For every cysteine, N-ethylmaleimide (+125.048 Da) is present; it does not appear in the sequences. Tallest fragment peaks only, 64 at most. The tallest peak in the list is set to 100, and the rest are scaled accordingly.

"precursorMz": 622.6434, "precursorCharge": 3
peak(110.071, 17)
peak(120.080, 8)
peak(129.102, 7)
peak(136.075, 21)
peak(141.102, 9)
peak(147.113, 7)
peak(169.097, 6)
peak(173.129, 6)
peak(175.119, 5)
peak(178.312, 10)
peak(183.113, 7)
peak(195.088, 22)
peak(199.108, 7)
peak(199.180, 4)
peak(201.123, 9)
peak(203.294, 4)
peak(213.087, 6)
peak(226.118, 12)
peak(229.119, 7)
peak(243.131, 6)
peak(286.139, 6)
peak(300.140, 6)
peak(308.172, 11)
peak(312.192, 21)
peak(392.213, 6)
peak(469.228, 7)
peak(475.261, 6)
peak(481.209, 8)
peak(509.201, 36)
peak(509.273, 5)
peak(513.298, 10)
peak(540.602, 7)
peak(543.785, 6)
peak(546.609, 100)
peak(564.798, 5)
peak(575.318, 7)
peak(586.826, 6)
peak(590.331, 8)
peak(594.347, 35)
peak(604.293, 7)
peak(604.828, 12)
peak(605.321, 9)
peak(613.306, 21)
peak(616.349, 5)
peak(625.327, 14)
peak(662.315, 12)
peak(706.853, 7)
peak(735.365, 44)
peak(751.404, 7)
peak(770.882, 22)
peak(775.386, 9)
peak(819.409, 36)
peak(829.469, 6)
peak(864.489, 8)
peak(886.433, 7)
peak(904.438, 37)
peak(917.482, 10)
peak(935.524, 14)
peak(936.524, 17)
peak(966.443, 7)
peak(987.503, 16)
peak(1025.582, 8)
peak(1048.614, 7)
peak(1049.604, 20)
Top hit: LDPAGYYVGFHATAAGQK
Confidence: 99%
Formula: C86H124N22O25; Calculated mass: 1864.9108 Da; Error: -1.3 ppm; Measured neutral mass: 1864.908 Da; Order taken from the database: L1-D2, G9-F10, H11-A12, T13-Q17
Marked peaks: 147.11 [y1 +K], 575.32 [y6], 392.21 [y8(2+) +HA], 987.50 [y10 +GF], 543.79 [y11(2+) +V], 625.33 [y12(2+) +Y], 706.85 [y13(2+) +Y], 735.37 [y14(2+) +G], 770.88 [y15(2+) +A], 819.41 [y16(2+) +P], 546.61 [y16(3+)], 229.12 [b2 +LD], 129.10 [y1-H2O], 201.12 [a2], 226.12 [PAG internal], 110.07 [imm H], 120.08 [imm F], 136.08 [imm Y]

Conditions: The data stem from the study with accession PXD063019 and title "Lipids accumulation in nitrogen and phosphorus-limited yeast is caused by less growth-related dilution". Species listed for the study: Yarrowia lipolytica and Rhodotorula toruloides. Recorded for this sample: strain: IFO0880; material: cells; method: label-free data-dependent acquisition, Orbitrap Fusion Lumos. The enzyme used for digestion was trypsin. The fragments were produced by HCD.